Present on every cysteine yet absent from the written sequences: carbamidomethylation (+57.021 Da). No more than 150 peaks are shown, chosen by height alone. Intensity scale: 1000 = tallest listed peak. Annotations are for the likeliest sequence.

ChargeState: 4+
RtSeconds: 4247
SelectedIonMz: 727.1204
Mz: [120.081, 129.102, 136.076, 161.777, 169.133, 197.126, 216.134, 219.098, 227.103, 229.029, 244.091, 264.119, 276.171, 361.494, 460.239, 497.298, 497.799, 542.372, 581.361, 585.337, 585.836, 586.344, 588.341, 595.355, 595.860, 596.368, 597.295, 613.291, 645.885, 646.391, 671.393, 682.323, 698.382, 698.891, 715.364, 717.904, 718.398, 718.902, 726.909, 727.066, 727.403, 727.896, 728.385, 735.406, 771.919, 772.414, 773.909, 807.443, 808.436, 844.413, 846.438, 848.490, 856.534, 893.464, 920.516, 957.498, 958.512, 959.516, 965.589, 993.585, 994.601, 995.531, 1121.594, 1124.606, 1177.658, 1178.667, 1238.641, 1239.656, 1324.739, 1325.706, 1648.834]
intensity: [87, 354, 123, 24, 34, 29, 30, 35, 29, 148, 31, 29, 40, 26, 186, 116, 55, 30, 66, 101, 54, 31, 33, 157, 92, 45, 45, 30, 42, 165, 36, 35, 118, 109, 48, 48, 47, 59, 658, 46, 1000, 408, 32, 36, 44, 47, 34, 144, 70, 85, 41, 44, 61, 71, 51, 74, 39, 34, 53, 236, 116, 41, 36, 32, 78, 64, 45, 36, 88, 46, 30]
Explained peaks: 585.337 y10++, 698.382 y12++, 771.919 y13++, 893.464 y15++, 715.364 b6+, 844.413 b7+, 957.498 b8+, 682.323 b11++, 120.081 F immonium, 136.076 Y immonium, 585.836 y10++ isotope, 772.414 y13++ isotope
Possible peptides:
1. KQETEVELYNEFPEPIKLDKNDRA	fairly confident
Mods: none | Precursor mass error: +0.7 ppm | Intensity explained: 13% | Backbone bonds with an ion: 7 of 23 | From protein: Ras-related protein Rab-7a (RAB7A, P51149) | Residues: 175-198 | Protein's organism: Homo sapiens | Observed mass: 2904.452 Da | Order not shown by the fragments: K1-V6, N10-E11, P13-E14, P15-A24
Another precursor seems to contribute: KFGSLLPIHPVTSG (2+), giving 264.119 y3+, 276.171 b2+, 460.239 y5+, 646.391 b6+, 807.443 y8+, 856.534 b8+, 993.585 b9+, 1177.658 y12+

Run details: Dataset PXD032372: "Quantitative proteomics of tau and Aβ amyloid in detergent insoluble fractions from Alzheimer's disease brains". Sample: Homo sapiens. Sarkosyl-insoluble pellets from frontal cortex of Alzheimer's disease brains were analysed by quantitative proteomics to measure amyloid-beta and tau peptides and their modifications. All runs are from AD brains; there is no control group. Recorded for this sample: material: frontal cortex; clinical group: Alzheimer's disease. The peptides come from proteins digested with Lys-N. Instrument: Orbitrap Eclipse; fragmentation: HCD.